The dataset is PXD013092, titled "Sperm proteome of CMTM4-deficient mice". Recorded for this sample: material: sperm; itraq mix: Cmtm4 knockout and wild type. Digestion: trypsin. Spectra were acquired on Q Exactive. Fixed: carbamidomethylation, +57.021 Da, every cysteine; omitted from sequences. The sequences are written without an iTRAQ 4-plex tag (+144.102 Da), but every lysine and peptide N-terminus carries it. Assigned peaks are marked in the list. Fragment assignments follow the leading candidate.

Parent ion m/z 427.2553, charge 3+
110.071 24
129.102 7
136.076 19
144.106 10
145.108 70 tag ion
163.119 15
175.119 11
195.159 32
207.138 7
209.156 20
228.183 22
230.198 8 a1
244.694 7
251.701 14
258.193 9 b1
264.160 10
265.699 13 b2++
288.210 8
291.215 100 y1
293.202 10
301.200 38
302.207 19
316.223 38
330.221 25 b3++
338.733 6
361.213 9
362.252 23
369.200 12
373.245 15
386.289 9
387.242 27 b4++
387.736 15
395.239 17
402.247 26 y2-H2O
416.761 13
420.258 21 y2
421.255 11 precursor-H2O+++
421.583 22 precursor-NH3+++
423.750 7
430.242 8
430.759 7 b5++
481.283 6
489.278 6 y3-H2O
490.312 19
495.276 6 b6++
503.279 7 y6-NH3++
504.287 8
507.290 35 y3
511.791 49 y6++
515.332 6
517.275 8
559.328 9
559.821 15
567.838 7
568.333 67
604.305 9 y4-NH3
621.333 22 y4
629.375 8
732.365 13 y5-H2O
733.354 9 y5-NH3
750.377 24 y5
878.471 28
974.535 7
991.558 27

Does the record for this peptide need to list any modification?
Nope.

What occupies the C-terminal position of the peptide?
Lysine [K].

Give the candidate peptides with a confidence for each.
IKENSEK
How sure: 0.98

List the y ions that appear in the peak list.
y1, y2, y3, y4, y5 and y6.